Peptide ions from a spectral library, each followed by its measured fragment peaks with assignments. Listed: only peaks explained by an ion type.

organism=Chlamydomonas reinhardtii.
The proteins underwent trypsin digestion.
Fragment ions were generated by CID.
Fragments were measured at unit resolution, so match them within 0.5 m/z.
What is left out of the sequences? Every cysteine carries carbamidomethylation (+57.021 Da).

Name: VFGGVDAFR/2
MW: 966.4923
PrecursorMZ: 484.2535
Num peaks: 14
219.20 201 a2
247.16 194 b2
393.17 37 y3
434.83 152 y8²⁺
460.24 109 b5
508.23 161 y4
509.29 37 y4 iso1
607.30 54 y5
608.24 27 y5 iso1
664.29 58 y6
721.33 999 y7
722.31 358 y7 iso1
868.44 64 y8
869.39 32 y8 iso1
Chance of being right: 0.99

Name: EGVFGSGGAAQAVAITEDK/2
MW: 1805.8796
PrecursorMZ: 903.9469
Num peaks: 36
492.31 772 y4
605.38 316 y5
676.39 999 y6
677.47 206 y6 iso1
744.43 228 b9-H2O
761.50 924 y16²⁺
775.42 311 y7
811.10 750 y17²⁺
815.38 184 b10-H2O
833.52 204 b10
839.45 190 y18²⁺
846.47 863 y8
847.48 225 y8 iso1
894.98 160 p-H2O²⁺
961.49 151 b11
974.58 388 y9
1014.47 228 b12-H2O
1032.41 285 b12
1045.64 568 y10
1046.68 255 y10 iso1
1113.59 270 b13-H2O
1116.63 245 y11
1131.60 407 b13
1173.64 304 y12
1184.67 165 b14-H2O
1202.64 188 b14
1230.68 539 y13
1231.66 282 y13 iso1
1297.71 390 b15-H2O
1298.76 159 b15-H2O iso1
1315.73 490 b15
1316.70 220 b15 iso1
1317.69 295 y14
1318.64 150 y14 iso1
1374.73 541 y15
1375.72 215 y15 iso1
Chance of being right: 0.99

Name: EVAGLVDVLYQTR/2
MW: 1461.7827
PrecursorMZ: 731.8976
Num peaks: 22
404.29 224 y3
452.34 215 b5-H2O
470.33 209 b5
551.34 235 b6-H2O
567.39 955 y4
568.37 242 y4 iso1
569.37 291 b6
680.42 566 y5
681.61 304 y5 iso1
684.39 174 b7
765.43 202 b8-H2O
779.47 368 y6
783.41 234 b8
878.48 149 b9-H2O
894.47 999 y7
895.50 350 y7 iso1
896.52 418 b9
897.52 154 b9 iso1
993.55 794 y8
994.58 305 y8 iso1
1059.56 171 b10
1163.66 156 y10
Chance of being right: 0.99

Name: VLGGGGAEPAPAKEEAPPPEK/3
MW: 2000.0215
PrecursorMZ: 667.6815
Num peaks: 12
567.41 22 y5
632.31 35 y12²⁺
634.77 428 y20³⁺
638.42 29 y6
641.33 31 b8
681.05 66 y13²⁺
745.56 34 y14²⁺
781.10 25 y15²⁺
838.12 63 y17²⁺
895.18 999 y19²⁺
906.46 25 b11
951.61 33 y20²⁺
Chance of being right: 0.99

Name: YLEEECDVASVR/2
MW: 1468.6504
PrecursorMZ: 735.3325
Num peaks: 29
249.20 293 a2
277.23 242 b2
361.24 543 y3
406.26 233 b3
432.29 853 y4
433.31 146 y4 iso1
514.34 130 y5-NH3
531.40 318 y5
535.29 751 b4
536.25 189 b4 iso1
597.43 267 y10²⁺
646.35 489 y6
647.33 162 y6 iso1
664.32 280 b5
726.42 741 p-H2O²⁺
806.41 971 y7
807.38 329 y7 iso1
935.44 742 y8
936.44 387 y8 iso1
939.33 162 b7
1038.48 328 b8
1039.49 213 b8 iso1
1064.51 946 y9
1065.49 557 y9 iso1
1109.47 365 b9
1110.49 195 b9 iso1
1193.55 999 y10
1194.53 663 y10 iso1
1277.55 137 b11-H2O
Chance of being right: 0.99

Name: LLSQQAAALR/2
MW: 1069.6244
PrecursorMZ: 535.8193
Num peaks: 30
175.19 40 y1
199.31 140 a2
227.27 153 b2
288.35 88 y2
314.29 42 b3
359.31 207 y3
360.32 35 y3 iso1
422.95 365 y8²⁺
424.28 47 b4-H2O
430.35 207 y4
431.38 44 y4 iso1
442.33 45 b4
479.52 121 y9²⁺
501.36 307 y5
502.39 71 y5 iso1
526.70 825 p-H2O²⁺
570.33 73 b5
629.36 370 y6
630.40 91 y6 iso1
641.31 68 b6
712.36 91 b7
713.38 33 b7 iso1
757.42 118 y7
758.41 42 y7 iso1
783.47 57 b8
827.38 53 y8-NH3
844.44 999 y8
845.41 394 y8 iso1
896.46 79 b9
897.48 46 b9 iso1
Chance of being right: 0.99